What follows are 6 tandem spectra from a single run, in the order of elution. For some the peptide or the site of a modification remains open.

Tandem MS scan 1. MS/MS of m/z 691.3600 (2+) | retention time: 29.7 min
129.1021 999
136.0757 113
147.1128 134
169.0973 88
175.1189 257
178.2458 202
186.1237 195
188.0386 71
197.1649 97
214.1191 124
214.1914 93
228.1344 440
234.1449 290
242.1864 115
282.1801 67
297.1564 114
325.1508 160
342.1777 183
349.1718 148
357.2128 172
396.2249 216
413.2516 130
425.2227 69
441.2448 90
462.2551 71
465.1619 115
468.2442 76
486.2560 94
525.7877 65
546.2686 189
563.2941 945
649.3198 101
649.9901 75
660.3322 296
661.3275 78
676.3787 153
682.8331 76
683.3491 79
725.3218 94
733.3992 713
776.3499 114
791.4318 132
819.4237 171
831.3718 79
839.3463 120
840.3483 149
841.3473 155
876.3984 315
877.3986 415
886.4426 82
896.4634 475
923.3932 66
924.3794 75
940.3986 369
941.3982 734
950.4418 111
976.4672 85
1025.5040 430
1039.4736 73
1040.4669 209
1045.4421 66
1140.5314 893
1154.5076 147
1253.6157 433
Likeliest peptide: no peptide assigned

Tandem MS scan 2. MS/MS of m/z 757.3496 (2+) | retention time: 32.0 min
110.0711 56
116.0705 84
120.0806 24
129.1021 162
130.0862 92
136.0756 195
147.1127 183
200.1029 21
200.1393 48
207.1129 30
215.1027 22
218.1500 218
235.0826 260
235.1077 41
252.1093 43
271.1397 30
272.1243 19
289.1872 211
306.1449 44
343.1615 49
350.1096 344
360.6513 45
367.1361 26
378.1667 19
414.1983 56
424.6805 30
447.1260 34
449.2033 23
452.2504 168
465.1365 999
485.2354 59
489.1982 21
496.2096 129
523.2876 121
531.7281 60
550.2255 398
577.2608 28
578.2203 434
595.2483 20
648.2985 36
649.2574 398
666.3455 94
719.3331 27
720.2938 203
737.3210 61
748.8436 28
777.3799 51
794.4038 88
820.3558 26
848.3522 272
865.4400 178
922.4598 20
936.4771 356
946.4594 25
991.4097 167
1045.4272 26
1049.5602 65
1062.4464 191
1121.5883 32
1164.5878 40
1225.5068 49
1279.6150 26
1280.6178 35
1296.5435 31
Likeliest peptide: unassigned

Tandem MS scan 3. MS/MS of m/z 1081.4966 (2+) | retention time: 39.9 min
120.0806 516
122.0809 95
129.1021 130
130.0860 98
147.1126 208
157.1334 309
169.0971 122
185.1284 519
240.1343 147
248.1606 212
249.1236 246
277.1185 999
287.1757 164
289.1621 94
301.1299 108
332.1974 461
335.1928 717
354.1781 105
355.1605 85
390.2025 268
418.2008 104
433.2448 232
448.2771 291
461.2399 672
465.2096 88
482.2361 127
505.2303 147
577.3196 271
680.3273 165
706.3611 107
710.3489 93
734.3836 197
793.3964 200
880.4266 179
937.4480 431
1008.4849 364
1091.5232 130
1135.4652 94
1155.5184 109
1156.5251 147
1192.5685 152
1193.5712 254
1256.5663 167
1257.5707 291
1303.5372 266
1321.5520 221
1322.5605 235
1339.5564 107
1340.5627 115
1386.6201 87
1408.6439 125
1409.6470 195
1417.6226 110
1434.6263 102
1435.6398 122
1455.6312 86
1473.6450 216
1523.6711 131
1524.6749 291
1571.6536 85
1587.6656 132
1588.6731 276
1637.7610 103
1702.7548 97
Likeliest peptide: unassigned
Some peaks fit a peptide that may have been co-isolated: AIFEIDSETM[Oxidation]AGSSEEISTK (2+, m/z 1080.99): 147.1126 = y1, 185.1284 = b2, 248.1606 = y2, 332.1974 = b3, 335.1928 = y3, 448.2771 = y4, 461.2399 = b4, 577.3196 = y5, 706.3611 = y6, 793.3964 = y7, 880.4266 = y8, 937.4480 = y9, 1008.4849 = y10, 1155.5184 = y11, 1256.5663 = y12, 1455.6312 = b14, 1587.6656 = y15

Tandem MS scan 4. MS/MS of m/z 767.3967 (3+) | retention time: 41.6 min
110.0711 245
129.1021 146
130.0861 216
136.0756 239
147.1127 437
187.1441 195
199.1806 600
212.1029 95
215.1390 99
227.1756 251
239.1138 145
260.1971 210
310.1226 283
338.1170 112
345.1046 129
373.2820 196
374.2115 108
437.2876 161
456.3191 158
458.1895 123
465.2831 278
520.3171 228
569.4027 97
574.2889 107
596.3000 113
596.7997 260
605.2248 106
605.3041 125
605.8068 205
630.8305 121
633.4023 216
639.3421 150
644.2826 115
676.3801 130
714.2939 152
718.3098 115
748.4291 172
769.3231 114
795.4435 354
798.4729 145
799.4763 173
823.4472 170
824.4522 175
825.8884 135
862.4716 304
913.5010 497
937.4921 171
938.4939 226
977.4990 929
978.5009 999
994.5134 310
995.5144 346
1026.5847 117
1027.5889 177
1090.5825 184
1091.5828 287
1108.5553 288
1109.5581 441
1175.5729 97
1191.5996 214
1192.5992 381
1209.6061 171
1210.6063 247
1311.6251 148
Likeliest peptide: unidentified
Some peaks fit a peptide that may have been co-isolated: IITHPNFNGNTLDNDIM[Oxidation]LIK (3+, m/z 767.06): 147.1127 = y1, 227.1756 = b2, 260.1971 = y2, 373.2820 = y3, 465.2831 = b4, 520.3171 = y4, 633.4023 = y5, 676.3801 = b6, 748.4291 = y6, 823.4472 = b7, 862.4716 = y7, 937.4921 = b8, 977.4990 = y8, 994.5134 = b9, 1090.5825 = y9, 1108.5553 = b10, 1209.6061 = b11

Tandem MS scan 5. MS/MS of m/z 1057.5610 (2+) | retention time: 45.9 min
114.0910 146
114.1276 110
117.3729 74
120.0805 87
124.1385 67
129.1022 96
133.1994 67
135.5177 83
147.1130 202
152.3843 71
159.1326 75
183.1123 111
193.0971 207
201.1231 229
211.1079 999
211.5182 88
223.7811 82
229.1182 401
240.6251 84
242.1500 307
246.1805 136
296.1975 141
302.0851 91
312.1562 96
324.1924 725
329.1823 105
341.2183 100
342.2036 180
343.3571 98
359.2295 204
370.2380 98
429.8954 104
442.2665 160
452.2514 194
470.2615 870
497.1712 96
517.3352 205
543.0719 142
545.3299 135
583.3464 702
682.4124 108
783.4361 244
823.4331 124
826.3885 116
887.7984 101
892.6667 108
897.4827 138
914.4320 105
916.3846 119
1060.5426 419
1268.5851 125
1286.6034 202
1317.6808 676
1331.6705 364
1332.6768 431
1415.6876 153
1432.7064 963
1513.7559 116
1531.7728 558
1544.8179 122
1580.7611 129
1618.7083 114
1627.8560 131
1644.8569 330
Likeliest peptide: unidentified

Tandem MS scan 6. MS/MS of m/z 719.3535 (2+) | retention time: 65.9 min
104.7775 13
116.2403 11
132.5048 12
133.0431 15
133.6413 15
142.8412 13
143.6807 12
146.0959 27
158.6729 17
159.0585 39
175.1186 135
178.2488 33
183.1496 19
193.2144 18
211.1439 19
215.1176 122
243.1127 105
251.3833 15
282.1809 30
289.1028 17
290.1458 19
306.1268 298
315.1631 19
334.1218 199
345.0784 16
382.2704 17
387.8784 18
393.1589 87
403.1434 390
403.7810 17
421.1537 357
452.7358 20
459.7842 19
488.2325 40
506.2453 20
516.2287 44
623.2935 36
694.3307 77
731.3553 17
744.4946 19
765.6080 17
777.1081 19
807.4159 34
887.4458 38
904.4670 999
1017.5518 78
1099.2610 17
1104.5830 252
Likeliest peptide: no reliable match

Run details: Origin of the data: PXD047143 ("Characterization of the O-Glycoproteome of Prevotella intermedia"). The origin of the sample is Prevotella intermedia ATCC 25611 = DSM 20706. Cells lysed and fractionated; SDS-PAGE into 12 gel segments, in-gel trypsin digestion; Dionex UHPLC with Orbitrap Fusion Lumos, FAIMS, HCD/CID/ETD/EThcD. The sample: strain: ATCC 25611. The peptides come from proteins digested with trypsin. The mass spectrometer was Orbitrap Fusion Lumos.